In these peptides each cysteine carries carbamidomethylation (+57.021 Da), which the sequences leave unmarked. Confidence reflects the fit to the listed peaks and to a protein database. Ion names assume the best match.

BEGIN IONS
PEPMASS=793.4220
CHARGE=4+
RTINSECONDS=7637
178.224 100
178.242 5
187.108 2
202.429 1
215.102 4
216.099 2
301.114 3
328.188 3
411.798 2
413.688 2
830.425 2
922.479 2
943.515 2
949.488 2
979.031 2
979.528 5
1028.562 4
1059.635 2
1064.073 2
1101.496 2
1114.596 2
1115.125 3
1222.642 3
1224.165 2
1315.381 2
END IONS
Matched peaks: 830.425 (y8); 943.515 (y9); 922.479 (y17^2); 979.031 (y18^2); 1028.562 (y19^2); 1064.073 (y20^2); 1222.642 (y23^2); 215.102 (b2); 328.188 (b3); 1114.596 (b22^2); 187.108 (a2)
Best candidate: DVIATGGIDTTAVLFDRPSGQILSTLTGHSK
Confidence: high
Error: -0.9 ppm | Matched intensity: 16% | Bonds covered: 9 of 30 | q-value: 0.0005 | Residues whose order the peaks leave open: D1-V2, A4-I8, D9-T11, F15-I22, S24-K31

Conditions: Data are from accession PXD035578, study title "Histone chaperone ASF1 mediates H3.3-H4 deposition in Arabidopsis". Taxon: Arabidopsis thaliana. Digested with trypsin. Frag. method: HCD.